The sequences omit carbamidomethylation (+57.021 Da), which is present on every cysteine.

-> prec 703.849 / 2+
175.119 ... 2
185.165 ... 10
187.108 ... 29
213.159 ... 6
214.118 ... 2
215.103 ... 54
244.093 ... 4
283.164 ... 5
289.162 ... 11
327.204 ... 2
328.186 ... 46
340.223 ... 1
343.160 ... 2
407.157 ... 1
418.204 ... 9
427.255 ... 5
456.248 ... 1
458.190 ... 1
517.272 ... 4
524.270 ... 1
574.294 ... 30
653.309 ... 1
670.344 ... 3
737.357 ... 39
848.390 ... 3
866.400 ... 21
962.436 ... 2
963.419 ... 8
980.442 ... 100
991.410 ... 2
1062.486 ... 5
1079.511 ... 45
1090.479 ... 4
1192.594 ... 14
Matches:
1. DVLVNEYGVEGGR, probability 0.99
Molecular formula: C60H95N17O22
Share of listed intensity explained: 97%
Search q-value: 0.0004
Source protein: Outer membrane porin F (oprF, P13794)
Position in protein: 302-314
Measured neutral mass: 1405.683 Da
Peak assignments:
175.119 ... 2 [y1]
185.165 ... 10 [internal VL-CO]
187.108 ... 29 [a2]
213.159 ... 6 [internal VL]
214.118 ... 2 [internal VN]
215.103 ... 54 [b2]
244.093 ... 4 [internal NE]
283.164 ... 5 [?]
289.162 ... 11 [y3]
327.204 ... 2 [internal LVN]
328.186 ... 46 [b3]
340.223 ... 1 [?]
343.160 ... 2 [internal VNE]
407.157 ... 1 [internal NEY]
418.204 ... 9 [y4]
427.255 ... 5 [b4]
456.248 ... 1 [internal LVNE]
458.190 ... 1 [?]
517.272 ... 4 [y5]
524.270 ... 1 [b5-NH3]
574.294 ... 30 [y6]
653.309 ... 1 [b6-NH3]
670.344 ... 3 [b6]
737.357 ... 39 [y7]
848.390 ... 3 [y8-H2O]
866.400 ... 21 [y8]
962.436 ... 2 [y9-H2O]
963.419 ... 8 [y9-NH3]
980.442 ... 100 [y9]
991.410 ... 2 [?]
1062.486 ... 5 [y10-NH3]
1079.511 ... 45 [y10]
1090.479 ... 4 [?]
1192.594 ... 14 [y11]

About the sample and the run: Biological source: Pseudomonas aeruginosa BWHPSA046. The sample: strain: PAO1; material: total cell lysate; extract: streptavidin enrichment of desthiobiotin-clicked proteins. Enzyme used for proteolysis: trypsin. Instrument of acquisition: Q Exactive Plus. Multiply charged fragments may be listed at their singly charged m/z, since the data were charge-deconvoluted.